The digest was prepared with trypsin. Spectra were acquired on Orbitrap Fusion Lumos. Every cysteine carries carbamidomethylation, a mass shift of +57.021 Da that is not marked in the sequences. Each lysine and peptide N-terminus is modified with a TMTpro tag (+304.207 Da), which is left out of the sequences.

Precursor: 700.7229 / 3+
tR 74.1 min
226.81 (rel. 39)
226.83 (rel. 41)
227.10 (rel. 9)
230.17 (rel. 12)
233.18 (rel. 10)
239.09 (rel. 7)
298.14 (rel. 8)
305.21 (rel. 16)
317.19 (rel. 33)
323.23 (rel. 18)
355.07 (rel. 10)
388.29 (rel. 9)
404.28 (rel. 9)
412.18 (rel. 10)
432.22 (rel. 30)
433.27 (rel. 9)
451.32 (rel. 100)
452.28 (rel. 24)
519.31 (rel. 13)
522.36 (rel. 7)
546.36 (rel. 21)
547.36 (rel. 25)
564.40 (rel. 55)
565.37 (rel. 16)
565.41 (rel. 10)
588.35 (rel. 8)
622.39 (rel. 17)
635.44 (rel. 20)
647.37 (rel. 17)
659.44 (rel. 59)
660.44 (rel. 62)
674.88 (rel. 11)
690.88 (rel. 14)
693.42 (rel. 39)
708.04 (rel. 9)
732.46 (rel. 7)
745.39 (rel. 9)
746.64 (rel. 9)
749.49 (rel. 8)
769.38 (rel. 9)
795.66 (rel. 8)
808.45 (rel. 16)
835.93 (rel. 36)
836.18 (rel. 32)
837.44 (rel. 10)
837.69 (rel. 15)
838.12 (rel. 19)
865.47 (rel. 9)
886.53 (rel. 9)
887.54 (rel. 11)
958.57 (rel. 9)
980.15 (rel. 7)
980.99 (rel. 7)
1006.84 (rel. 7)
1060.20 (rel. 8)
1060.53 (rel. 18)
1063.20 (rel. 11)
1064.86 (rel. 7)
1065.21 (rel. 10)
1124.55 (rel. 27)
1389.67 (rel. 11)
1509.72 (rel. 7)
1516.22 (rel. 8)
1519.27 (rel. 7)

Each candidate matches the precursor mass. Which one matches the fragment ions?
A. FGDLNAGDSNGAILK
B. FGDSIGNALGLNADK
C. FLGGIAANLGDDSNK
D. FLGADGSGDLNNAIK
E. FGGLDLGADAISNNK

Choose D, FLGADGSGDLNNAIK.

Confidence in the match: 0.99
Identified fragments: 451.32 -> y(1) | 564.40 -> y(2) | 635.44 -> y(3) | 749.49 -> y(4) | 452.28 -> b(1) | 565.37 -> b(2) | 622.39 -> b(3) | 693.42 -> b(4) | 808.45 -> b(5) | 865.47 -> b(6) | 1124.55 -> b(9) | 732.46 -> y(4)-NH3 | 547.36 -> b(2)-H2O | 305.21 -> tag ion